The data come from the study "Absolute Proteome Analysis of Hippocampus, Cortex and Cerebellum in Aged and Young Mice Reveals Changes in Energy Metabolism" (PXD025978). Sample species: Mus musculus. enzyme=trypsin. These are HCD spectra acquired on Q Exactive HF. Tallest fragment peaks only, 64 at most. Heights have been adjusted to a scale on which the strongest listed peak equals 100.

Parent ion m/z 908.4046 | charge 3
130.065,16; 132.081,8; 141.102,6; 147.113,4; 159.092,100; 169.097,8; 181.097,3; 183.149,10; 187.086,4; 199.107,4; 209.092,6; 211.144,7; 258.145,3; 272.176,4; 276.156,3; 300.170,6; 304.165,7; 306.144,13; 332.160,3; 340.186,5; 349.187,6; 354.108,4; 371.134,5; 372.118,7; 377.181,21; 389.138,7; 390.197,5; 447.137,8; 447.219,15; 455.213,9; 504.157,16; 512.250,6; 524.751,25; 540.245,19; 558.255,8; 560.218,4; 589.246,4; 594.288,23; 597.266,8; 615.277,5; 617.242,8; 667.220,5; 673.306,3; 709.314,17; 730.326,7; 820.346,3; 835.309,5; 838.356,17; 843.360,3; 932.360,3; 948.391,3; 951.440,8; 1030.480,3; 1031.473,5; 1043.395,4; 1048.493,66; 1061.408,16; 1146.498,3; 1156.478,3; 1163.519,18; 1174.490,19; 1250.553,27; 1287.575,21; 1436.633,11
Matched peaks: y1 +K (147.113), y2 +E (276.156), y3 +N (390.197), y4 +G (447.219), y5 +F (594.288), y6 +D (709.314), y7 +E (838.356), y8 +L (951.440), y9 +P (1048.493), y9(2+) (524.751), y10 +D (1163.519), y11 +S (1250.553), y12 +W (1436.633), b5 (558.255), b6 +G (615.277), b10 (1061.408), b11 +I (1174.490), b12 +L (1287.575), y2-18 (258.145), y7-18 (820.346), y9-18 (1030.480), y9-17 (1031.473), y10-17 (1146.498), b2-18 (209.092), b3-18 (306.144), b4-18 (377.181), b5-18 (540.245), b6-18 (597.266), b10-18 (1043.395), b11-18 (1156.478), a2 (199.107), int(PA-28) (141.102), int(PA) (169.097), int(PL-28) (183.149), int(PL) (211.144), int(LW-28) (272.176), int(LW) (300.170), int(PAY) (332.160), int(PLE) (340.186), int(PMCD) (447.137), int(DPLE) (455.213), int(PMCDI) (560.218), int(PMCDIL) (673.306), immonium W (159.092)
Hits:
1. EPPAYGPMCDILWSDPLEDFGNEK (99%)
Mods: none
Monoisotopic mass: 2722.1931 Da
Precursor mass error: -0.4 ppm
Protein match: Protein phosphatase 3 catalytic subunit alpha (Ppp3ca, P63328)
Protein positions: 220-243
Protein's organism: Mus musculus
Order not shown by the fragments: E1-Y5, P7-D10